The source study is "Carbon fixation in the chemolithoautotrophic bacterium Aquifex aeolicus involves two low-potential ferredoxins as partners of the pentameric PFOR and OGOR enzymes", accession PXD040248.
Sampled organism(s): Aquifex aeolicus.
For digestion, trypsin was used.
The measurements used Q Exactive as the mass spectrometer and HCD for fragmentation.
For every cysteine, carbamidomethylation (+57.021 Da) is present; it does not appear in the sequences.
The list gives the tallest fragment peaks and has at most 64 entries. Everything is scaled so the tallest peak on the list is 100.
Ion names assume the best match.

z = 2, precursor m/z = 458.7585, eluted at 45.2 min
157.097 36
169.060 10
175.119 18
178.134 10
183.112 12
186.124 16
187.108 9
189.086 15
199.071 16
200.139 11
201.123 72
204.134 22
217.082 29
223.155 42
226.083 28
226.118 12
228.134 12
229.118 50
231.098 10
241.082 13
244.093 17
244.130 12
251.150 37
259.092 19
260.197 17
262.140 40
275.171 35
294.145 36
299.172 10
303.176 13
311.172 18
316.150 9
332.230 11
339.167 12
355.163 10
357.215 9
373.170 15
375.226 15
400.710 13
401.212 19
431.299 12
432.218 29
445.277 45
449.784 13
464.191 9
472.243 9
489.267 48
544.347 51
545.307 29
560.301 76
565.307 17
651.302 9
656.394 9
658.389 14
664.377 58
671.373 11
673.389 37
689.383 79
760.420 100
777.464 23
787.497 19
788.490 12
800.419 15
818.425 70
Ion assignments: y(8) at 760.420, y(6) at 544.347, y(5) at 445.277, y(7) at 673.389, b(2) at 157.097, y(3) at 275.171, y(2) at 204.134, y(2)-H2O at 186.124, b(4) at 373.170, b(3) at 244.130, b(3)-H2O at 226.118, internal-GIAG at 299.172, b(4)-H2O at 355.163, b(5) at 472.243, internal-VSE at 316.150, y(2)-NH3 at 187.108
Ranking:
  GVSEVGIAGK [99%]
Modifications: none
Monoisotopic mass: 915.5025 Da
Error: -0.1 ppm
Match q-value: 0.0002
Protein match: Long-chain-fatty-acid CoA ligase (fadD, O67119)
Taxon: Aquifex aeolicus
Observed mass: 915.502 Da
Order not fixed by the main ion series: G1-V2, G6-I7, G9-K10